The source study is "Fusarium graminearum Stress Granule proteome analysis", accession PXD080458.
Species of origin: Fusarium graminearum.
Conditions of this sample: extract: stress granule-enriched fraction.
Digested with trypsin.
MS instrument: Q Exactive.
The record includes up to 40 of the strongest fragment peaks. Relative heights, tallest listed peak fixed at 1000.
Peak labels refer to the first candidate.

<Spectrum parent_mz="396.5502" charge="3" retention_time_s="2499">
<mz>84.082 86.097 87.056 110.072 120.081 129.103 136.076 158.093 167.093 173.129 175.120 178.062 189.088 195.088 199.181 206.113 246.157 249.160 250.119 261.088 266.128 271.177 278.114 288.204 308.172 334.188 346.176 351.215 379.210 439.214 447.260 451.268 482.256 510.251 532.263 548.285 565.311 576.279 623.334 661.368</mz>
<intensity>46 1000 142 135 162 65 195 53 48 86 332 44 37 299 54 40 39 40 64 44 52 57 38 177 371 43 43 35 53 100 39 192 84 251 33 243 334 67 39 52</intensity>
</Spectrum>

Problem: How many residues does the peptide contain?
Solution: 10 amino acid residues.

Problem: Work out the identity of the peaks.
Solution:
imm. L/I: 86.097
imm. N: 87.056
imm. H: 110.072
imm. Y: 136.076
y(1)-NH3: 158.093
a(2): 167.093
y(1): 175.120
b(2): 195.088
int. NY-CO: 250.119
y(2)-NH3: 271.177
int. NY: 278.114
y(2): 288.204
b(3): 308.172
b(4): 439.214
y(3): 451.268
a(5): 482.256
b(5): 510.251
y(4)-NH3: 548.285
y(4): 565.311
b(6): 623.334
y(5)-NH3: 661.368

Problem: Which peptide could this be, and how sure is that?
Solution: GHLMALNYLR - very strong

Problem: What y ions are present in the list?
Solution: y1, y2, y3 and y4.

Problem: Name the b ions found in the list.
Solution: b2, b3, b4, b5 and b6.

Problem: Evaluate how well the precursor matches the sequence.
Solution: Theory gives m/z 396.5500; the error is then +0.6 ppm.

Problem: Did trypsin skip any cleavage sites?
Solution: Zero.